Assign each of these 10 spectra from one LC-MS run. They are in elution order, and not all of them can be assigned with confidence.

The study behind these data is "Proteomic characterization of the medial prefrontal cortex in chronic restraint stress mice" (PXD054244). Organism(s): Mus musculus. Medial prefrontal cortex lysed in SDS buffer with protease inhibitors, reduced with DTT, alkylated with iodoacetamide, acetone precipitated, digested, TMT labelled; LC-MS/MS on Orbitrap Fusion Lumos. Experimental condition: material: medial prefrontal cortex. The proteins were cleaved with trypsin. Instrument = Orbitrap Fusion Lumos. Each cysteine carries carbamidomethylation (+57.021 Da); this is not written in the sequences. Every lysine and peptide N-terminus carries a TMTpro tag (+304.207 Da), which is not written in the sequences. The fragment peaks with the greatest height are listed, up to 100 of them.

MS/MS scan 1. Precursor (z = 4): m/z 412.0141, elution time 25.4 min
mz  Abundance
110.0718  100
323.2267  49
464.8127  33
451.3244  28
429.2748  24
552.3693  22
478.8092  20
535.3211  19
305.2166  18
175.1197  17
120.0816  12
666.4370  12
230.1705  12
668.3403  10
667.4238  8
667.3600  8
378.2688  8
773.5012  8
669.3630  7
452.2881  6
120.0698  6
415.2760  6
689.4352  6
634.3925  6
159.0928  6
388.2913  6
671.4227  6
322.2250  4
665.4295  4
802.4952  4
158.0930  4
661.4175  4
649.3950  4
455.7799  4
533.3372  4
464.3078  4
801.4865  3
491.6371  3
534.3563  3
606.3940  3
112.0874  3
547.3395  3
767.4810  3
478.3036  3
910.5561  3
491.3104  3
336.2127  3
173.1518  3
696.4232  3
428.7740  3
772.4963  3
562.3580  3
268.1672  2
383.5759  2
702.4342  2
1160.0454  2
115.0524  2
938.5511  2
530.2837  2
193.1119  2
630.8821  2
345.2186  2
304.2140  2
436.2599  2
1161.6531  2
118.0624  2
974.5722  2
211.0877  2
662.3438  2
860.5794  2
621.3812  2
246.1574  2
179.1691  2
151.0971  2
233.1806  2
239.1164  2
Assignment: none found

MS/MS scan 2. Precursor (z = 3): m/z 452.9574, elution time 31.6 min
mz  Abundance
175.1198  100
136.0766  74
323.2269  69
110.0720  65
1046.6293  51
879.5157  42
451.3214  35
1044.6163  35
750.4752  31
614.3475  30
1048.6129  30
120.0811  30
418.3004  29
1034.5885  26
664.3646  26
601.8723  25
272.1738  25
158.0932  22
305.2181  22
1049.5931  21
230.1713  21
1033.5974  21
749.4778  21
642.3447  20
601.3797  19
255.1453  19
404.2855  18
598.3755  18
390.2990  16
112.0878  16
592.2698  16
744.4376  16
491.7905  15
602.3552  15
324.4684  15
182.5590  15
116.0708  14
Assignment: no confident match

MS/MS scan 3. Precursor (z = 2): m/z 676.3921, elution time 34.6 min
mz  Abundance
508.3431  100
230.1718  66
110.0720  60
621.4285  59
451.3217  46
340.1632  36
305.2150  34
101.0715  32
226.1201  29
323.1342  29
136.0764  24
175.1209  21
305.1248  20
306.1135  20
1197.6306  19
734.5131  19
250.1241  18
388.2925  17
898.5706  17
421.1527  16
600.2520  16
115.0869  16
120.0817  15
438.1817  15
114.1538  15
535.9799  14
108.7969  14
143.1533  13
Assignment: unassigned

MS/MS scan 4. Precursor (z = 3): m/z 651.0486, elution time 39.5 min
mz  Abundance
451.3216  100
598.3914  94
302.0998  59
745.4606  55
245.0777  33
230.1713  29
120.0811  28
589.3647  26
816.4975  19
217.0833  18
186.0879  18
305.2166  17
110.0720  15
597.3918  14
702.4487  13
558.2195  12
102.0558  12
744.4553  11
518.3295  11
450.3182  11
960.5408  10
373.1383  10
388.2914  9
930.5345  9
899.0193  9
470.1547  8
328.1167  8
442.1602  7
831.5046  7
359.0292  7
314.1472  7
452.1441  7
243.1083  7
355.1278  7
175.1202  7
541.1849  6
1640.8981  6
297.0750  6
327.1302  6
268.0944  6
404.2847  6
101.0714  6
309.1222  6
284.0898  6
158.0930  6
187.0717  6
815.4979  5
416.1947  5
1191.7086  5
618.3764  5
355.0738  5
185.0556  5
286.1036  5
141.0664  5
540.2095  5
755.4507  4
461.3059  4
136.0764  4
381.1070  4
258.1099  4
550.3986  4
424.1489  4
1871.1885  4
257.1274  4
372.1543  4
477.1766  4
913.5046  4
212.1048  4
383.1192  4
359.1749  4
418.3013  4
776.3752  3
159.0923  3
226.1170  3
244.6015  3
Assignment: VNAIEEVNNNVK
How sure: likely
Peak labels: 102.0558 (immonium E) | 305.2166 (whole tag) | 404.2847 (b1) | 451.3216 (y1) | 518.3295 (b2) | 550.3986 (y2) | 589.3647 (b3) | 702.4487 (b4) | 831.5046 (b5) | 960.5408 (b6)

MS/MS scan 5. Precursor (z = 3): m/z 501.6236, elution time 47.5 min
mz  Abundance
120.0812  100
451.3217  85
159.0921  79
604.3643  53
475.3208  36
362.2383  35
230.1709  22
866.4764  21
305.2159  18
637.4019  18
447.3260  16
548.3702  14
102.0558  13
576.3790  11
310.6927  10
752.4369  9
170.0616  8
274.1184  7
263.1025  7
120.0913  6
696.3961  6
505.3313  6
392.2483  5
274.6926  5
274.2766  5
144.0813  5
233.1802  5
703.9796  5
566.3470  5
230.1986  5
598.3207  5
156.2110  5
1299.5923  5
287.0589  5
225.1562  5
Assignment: GIEFDWK
How sure: very likely
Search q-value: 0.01; Protein: BOS complex subunit TMEM147 (Tmem147, Q9CQG6); Organism: Mus musculus; Order not fixed by the main ion series: none
Peak labels: 102.0558 (immonium E) | 120.0812 (immonium F) | 159.0921 (immonium W) | 263.1025 (FD internal) | 305.2159 (whole tag) | 310.6927 (y2-NH3++) | 362.2383 (b1) | 447.3260 (a2) | 451.3217 (y1) | 475.3208 (b2) | 604.3643 (b3) | 637.4019 (y2) | 752.4369 (y3)

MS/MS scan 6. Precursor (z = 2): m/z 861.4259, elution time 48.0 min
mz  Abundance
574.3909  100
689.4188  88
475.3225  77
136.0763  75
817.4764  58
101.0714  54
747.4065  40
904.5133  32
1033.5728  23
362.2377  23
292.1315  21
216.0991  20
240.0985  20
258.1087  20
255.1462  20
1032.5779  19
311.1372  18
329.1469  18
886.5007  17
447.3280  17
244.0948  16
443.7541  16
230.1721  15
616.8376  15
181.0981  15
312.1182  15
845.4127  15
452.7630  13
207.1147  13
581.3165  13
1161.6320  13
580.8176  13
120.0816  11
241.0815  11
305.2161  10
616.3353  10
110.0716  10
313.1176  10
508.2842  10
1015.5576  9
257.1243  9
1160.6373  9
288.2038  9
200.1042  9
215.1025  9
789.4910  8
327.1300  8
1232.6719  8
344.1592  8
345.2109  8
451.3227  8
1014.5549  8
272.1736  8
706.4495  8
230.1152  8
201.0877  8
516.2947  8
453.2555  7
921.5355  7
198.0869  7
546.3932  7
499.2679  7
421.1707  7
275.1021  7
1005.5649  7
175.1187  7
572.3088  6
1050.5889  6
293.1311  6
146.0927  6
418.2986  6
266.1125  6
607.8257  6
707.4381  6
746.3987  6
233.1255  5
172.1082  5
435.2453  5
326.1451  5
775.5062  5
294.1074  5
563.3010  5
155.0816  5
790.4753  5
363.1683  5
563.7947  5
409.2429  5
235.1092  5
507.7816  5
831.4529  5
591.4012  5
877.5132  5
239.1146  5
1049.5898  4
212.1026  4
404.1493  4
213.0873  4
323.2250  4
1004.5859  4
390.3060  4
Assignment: not identified

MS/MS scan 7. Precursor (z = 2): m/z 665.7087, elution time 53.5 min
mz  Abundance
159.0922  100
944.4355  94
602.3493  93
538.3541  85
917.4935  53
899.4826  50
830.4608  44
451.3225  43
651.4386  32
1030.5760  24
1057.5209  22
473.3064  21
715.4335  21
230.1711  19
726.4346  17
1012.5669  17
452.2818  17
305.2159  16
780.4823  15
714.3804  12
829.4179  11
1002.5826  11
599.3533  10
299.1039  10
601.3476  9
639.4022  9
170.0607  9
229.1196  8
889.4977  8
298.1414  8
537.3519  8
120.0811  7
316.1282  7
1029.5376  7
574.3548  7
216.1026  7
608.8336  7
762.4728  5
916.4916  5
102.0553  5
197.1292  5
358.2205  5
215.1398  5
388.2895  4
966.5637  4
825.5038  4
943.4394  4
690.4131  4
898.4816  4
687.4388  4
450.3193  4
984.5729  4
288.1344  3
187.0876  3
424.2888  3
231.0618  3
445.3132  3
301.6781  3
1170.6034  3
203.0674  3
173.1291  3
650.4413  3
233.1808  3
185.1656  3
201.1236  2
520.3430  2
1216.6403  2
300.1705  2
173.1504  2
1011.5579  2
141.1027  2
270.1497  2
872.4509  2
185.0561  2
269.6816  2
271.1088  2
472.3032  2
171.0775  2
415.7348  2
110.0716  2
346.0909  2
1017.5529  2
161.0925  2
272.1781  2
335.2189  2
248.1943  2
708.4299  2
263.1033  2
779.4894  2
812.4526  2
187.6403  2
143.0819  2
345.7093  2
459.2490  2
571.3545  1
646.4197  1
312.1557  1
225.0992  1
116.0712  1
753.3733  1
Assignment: unassigned
Seems to contain ions of: FFDDDLLVSTSK/3 at m/z 665.70, with 451.3225 (y1) | 538.3541 (y2) | 599.3533 (b2) | 639.4022 (y3) | 714.3804 (b3) | 726.4346 (y4) | 825.5038 (y5) | 944.4355 (b5) | 1057.5209 (b6) | 1170.6034 (b7)

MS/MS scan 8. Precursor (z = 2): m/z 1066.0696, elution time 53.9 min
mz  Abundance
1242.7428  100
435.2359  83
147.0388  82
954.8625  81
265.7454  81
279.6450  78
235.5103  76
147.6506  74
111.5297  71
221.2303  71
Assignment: TTKRM(+15.99)YDSYWR
How sure: long shot
Peak labels: 1242.7428 (b5)

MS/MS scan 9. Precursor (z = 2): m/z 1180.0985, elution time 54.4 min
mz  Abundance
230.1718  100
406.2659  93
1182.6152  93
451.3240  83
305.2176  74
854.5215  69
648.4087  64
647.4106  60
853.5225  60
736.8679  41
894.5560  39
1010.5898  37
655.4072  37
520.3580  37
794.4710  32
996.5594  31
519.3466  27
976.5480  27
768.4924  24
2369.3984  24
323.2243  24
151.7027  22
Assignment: no confident match

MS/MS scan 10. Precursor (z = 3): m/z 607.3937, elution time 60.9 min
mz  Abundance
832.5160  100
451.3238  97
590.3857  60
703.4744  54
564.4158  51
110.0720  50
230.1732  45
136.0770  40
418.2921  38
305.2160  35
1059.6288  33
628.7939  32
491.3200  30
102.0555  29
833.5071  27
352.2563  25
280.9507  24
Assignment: not identified